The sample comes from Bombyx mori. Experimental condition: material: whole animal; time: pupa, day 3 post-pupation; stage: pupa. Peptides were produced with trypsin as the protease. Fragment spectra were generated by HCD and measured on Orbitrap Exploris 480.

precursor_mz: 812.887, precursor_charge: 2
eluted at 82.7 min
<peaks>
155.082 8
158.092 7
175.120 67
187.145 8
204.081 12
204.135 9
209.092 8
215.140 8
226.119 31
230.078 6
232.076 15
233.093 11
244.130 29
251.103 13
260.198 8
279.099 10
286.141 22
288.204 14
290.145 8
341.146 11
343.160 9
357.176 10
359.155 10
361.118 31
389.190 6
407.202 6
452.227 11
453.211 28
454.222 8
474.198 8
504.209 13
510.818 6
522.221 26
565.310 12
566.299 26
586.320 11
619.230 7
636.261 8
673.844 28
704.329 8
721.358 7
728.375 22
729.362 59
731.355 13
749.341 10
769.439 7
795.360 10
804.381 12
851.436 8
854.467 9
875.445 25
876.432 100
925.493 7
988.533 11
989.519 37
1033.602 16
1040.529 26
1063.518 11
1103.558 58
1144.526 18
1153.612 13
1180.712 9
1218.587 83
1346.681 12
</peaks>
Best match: YDKDNLFYIYN(deam)R
Confidence: 99%
PTMs: deamidation on N11 | Elemental formula: C76H105N17O23 | Calculated mass: 1623.7569 Da | Backbone bonds with an ion: 11 of 11 | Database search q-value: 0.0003 | Observed mass: 1623.759 Da
Marked peaks: 175.120 -> y1 +R, 290.145 -> y2 +N(deam), 453.211 -> y3 +Y, 566.299 -> y4 +I, 729.362 -> y5 +Y, 876.432 -> y6 +F, 989.519 -> y7 +L, 1103.558 -> y8 +N, 1218.587 -> y9 +D, 1346.681 -> y10 +K, 673.844 -> y10^2, 731.355 -> y11^2 +D, 279.099 -> b2 +YD, 522.221 -> b4 +KD, 636.261 -> b5 +N, 749.341 -> b6 +L, 158.092 -> y1-NH3, 504.209 -> b4-H2O, 619.230 -> b5-NH3, 251.103 -> a2, 721.358 -> a6, 804.381 -> parent-NH3^2, 230.078 -> int. DN, 244.130 -> int. DK, 343.160 -> int. DNL, 359.155 -> int. DKD